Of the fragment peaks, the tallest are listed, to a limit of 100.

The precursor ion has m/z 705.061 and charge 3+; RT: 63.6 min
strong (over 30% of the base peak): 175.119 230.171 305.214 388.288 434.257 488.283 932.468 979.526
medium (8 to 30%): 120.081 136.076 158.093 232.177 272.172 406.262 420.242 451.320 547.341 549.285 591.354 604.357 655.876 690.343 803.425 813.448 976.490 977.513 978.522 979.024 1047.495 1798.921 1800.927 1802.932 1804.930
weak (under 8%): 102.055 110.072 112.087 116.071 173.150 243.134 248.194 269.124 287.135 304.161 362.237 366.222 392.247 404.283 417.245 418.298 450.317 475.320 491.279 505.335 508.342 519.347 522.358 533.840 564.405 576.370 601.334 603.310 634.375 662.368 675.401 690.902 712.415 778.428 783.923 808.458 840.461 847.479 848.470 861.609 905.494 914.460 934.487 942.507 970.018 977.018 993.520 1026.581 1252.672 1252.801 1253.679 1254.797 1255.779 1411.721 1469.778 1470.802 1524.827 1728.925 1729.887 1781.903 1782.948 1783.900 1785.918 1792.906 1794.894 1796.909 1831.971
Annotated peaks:
488.283 y(4)
175.119 y(1)
305.214 cleaved tag
932.468 y(8)
434.257 b(1)
813.448 b(9)^2
803.425 y(7)
655.876 b(6)^2
591.354 b(5)^2
547.341 b(2)
690.343 y(6)
1047.495 y(9)
406.262 a(1)
158.093 y(1)-NH3
840.461 y(12)^2
634.375 b(3)
287.135 y(2)-NH3
112.087 imm R-NH3
102.055 imm E
914.460 y(8)-H2O
417.245 y(3)
603.310 y(5)
519.347 a(2)
304.161 y(2)
712.415 b(7)^2
783.923 y(11)^2
533.840 b(4)^2
Top candidate: [TMTpro]-EISK[TMTpro]DEISDALER, probability 99%
Molecular formula: C78[13C]14H155N19[15N]4O32
Calculated monoisotopic mass: 2112.1560 Da
Bond coverage: 12 of 12
Observed mass: 2112.161 Da
Order not shown by the fragments: none

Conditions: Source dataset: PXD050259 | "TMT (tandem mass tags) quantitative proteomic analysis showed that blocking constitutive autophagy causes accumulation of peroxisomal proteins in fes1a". The sample originates from Arabidopsis thaliana. Experimental condition: material: seedlings; medium: MS solid medium. Enzyme: trypsin. Data were collected with HCD fragmentation on Q Exactive HF.